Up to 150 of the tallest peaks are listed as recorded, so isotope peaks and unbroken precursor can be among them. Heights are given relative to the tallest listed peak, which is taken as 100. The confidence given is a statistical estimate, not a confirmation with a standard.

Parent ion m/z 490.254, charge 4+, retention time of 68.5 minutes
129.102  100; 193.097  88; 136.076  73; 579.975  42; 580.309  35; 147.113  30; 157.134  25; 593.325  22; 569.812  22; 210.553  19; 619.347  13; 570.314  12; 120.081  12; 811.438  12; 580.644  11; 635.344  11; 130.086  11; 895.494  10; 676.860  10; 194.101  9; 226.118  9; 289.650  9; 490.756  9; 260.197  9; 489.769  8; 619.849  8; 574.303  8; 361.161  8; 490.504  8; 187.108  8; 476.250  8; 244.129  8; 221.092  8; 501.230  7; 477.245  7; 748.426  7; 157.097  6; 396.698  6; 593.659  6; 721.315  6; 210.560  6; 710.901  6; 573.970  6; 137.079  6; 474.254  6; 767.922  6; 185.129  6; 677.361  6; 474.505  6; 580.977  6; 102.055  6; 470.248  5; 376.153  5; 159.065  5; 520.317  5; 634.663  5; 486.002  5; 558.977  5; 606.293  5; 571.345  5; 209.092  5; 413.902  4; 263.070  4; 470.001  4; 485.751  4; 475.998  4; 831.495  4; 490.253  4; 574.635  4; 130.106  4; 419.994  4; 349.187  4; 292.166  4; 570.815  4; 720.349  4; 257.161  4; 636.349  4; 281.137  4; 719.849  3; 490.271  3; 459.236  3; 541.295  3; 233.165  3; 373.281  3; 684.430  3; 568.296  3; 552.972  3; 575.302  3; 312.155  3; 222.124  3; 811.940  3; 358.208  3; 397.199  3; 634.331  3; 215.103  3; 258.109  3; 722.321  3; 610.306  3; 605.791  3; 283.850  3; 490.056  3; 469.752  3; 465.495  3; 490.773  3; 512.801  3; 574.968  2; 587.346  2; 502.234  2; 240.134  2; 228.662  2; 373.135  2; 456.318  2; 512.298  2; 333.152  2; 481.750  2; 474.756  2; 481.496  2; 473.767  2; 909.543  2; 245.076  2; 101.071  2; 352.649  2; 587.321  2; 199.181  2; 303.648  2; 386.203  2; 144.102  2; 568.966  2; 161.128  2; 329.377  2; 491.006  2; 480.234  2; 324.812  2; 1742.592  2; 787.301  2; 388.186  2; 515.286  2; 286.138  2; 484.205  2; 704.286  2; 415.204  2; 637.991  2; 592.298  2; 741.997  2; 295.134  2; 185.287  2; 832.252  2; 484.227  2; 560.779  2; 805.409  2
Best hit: GYKQEDVDKFLDM(ox)IIK [confident, 99%]
Molecular formula: C88H140N20O28S | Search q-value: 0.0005 | From protein: Cell cycle protein GpsB (gpsB, P0CI74) | Position in protein: 24-39 | Species: Bacillus subtilis | Neutral mass: 1956.987 Da
Identified fragments:
129.102  y1-H2O
193.097  a2
136.076  imm Y
579.975  y14 3+
580.309  y14 3+ iso1
147.113  y1
569.812  y9 2+
619.347  y10 2+
570.314  y9 2+ iso1
120.081  imm F
580.644  y14 3+ iso2
635.344  y5
130.086  y1-NH3
895.494  y7
676.860  y11 2+
194.101  a2 iso1
490.756  prec 4+ iso2
260.197  y2
619.849  y10 2+ iso1
361.161  b6 2+
490.504  prec 4+ iso1
187.108  int DV-CO
476.250  y15 4+ iso1
244.129  int DK
221.092  b2
501.230  int KQED
477.245  b4
748.426  y6
721.315  b6
137.079  imm Y iso1
474.254  prec-CH4SO 4+
677.361  y11 2+ iso1
474.505  prec-CH4SO 4+ iso1
580.977  y14 3+ iso3
102.055  imm E
376.153  int LDM(ox)
520.317  y4
634.663  y15 3+ iso1
486.002  prec-NH3 4+
606.293  b5
571.345  y5-CH4SO
263.070  int DM(ox)
485.751  prec-H2O 4+
475.998  y15 4+
831.495  y7-CH4SO
490.253  prec 4+
130.106  y1-H2O iso1
349.187  b3
292.166  int YK
570.815  y9 2+ iso2
720.349  b12 2+ iso1
257.161  int KQ
636.349  y5 iso1
719.849  b12 2+
459.236  b4-H2O
373.281  y3
684.430  y6-CH4SO
634.331  y15 3+
215.103  int DV
258.109  int QE
722.321  b6 iso1
605.791  b10 2+
512.801  y8 2+ iso1
587.346  y10-CH4SO 2+
502.234  int KQED iso1
373.135  int QED
456.318  y4-CH4SO
512.298  y8 2+
474.756  prec-CH4SO 4+ iso2
245.076  int ED
101.071  imm Q
352.649  b6-NH3 2+
303.648  b5 2+
386.203  int KQE
491.006  prec 4+ iso3
480.234  b12 3+
704.286  b6-NH3
295.134  b5-NH3 2+
805.409  y13 2+

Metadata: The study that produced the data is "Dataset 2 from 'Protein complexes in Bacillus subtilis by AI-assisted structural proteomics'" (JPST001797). Sample origin: Bacillus subtilis subsp. subtilis str. 168. Whole-cell crosslinking mass spectrometry maps protein-protein interactions in Bacillus subtilis. Cells were crosslinked in suspension with the cleavable crosslinker DSSO, lysed, and this dataset covers the cell debris (insoluble) proteome, digested, enriched and fractionated by strong cation exchange and peptide size exclusion chromatography. Interactions were used to validate AlphaFold-Multimer structural models. The sample: strain: 168; material: cell debris (insoluble fraction); treatment: in-cell crosslinking with DSSO; fraction: SCX 14. Proteins were digested with trypsin. The measurements were made on Q Exactive HF.